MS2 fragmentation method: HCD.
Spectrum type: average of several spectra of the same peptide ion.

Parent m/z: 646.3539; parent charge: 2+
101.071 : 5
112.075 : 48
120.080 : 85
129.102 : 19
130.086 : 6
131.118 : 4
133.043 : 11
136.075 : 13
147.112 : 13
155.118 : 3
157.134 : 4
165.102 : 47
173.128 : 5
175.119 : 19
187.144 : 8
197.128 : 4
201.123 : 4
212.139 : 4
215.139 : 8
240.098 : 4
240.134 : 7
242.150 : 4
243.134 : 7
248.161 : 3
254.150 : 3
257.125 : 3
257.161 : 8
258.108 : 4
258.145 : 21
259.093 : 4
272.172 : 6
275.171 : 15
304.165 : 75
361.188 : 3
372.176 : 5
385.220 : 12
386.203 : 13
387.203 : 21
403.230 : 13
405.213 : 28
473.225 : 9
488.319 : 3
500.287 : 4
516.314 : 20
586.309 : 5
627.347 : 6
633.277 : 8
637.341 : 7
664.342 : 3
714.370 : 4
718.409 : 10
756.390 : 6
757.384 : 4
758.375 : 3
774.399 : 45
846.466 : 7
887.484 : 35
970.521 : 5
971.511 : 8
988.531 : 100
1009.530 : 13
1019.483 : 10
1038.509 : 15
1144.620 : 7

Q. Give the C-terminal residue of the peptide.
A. Residue: lysine (K).

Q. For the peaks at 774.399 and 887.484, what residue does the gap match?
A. Gap of 113.085 observed, consistent with residue mass 113.084 for leucine or isoleucine (L/I).

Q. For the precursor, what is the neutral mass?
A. 1290.693 Da, where the mass equals 2 times (m/z − 1.00728).

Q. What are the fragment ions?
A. y1 = 147.112; y2 = 275.171; y3 = 403.230; y4 = 516.314; y6 = 774.399; y7 = 887.484; y8 = 988.531; y1-H2O = 129.102; y1-NH3 = 130.086; y2-H2O = 257.161; y2-NH3 = 258.145; y3-H2O = 385.220; y3-NH3 = 386.203; y5-H2O = 627.347; y6-H2O = 756.390; y8-H2O = 970.521; y8-NH3 = 971.511; b6-H2O = 758.375; int. TI-CO = 187.144; int. TI-H2O = 197.128; int. TI = 215.139; int. LQ = 242.150; int. IE = 243.134; int. QQ = 257.125; int. EE = 259.093; int. IEE = 372.176; int. TIEE = 473.225; int. RTIE = 500.287; immonium Q = 101.071; immonium F = 120.080; y6-H2O isotope = 757.384

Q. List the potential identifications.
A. {"FRTIEELQQK": 0.99}

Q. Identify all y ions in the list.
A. y1, y2, y3, y4, y6, y7 and y8.